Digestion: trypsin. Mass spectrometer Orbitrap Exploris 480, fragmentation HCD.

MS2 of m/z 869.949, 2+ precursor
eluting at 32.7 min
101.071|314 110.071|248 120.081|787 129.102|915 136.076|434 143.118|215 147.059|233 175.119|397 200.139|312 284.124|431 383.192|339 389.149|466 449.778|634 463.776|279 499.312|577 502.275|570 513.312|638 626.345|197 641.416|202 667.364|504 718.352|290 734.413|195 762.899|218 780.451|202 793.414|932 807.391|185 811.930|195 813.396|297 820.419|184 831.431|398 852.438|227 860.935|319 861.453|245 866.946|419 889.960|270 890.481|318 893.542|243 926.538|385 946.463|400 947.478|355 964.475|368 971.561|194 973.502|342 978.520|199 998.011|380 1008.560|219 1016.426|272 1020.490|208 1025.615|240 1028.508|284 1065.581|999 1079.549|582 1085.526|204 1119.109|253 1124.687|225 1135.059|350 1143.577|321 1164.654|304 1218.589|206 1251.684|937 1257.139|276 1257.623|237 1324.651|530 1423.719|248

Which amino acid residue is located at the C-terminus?
Arginine (R).

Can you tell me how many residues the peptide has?
Residues: 16.

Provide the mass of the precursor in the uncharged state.
(m/z − 1.00728) × 2 = 1737.883 Da.

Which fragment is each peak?
imm Q (101.071), imm H (110.071), y1 (175.119), b3 (389.149), y12++ (626.345), y6 (667.364), y14++ (762.899), y7 (780.451), y15++ (820.419), p-H2O++ (860.935), y8 (893.542), y9 (1008.560), y10 (1065.581), y11 (1164.654), y12 (1251.684)

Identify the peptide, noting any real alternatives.
- VDC[Propionamide]VSVGDLLGHAVQR (90%)